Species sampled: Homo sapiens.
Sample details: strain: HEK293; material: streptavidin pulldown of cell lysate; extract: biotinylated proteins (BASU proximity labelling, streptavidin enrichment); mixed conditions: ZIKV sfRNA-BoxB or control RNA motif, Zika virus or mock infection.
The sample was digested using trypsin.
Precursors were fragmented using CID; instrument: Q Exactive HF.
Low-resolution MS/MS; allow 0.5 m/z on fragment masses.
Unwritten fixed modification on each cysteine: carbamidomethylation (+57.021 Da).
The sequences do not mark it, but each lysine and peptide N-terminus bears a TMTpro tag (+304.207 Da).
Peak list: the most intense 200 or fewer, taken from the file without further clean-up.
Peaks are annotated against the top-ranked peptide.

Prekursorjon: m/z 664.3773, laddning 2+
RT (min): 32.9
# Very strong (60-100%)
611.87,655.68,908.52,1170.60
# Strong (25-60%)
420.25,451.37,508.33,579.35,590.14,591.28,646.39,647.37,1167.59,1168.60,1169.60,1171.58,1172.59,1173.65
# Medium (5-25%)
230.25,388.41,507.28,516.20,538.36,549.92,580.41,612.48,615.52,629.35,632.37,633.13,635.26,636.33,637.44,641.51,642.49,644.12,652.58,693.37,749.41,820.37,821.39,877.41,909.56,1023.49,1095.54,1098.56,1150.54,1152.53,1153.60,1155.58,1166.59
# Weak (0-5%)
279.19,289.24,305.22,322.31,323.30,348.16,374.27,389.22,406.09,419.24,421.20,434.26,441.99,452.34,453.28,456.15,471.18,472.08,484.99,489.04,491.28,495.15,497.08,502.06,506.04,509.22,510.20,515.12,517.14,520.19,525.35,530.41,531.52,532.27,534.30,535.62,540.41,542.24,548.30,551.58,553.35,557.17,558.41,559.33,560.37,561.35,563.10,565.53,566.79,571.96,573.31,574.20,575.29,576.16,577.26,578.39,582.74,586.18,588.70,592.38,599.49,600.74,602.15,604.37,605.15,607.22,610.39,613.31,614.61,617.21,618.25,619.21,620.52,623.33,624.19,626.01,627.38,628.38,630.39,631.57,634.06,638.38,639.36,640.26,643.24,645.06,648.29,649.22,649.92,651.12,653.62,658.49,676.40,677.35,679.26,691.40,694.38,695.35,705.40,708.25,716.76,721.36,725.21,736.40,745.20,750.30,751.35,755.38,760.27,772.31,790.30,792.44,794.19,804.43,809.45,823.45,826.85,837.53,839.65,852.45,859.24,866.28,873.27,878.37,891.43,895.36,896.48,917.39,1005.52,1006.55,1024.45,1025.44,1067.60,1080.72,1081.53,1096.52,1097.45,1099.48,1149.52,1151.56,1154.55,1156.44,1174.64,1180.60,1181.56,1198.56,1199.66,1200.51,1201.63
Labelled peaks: y1 +K 451.37 | y2 +G 508.33 | y3 +A 579.35 | y4 +N 693.37 | y6 +SQ 908.52 | b1 +D 420.25 | b2 +S 507.28 | b3 +Q 635.26 | b4 +N 749.41 | b5 +A 820.37 | b6 +G 877.41 | y4-NH3 676.40 | y5-NH3 804.43 | parent-H2O++ 655.68 | b1 M+1 421.20 | y1 M+1 452.34 | y2 M+1 509.22 | y3 M+1 580.41 | b3 M+1 636.33 | y4-NH3 M+1 677.35 | y4 M+1 694.38 | b4 M+1 750.30 | b6 M+1 878.37 | y6 M+1 909.56
Sequence: DSQNAGK
Posterior probability: 0.99
Modified residues: only the fixed ones
Theoretical neutral mass: 1326.7389 Da
Explained intensity: 29%
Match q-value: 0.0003
From protein: DNA-directed RNA polymerase III subunit RPC6 (POLR3F, Q9H1D9)
Taxon: Homo sapiens
Stretches of unproven order: none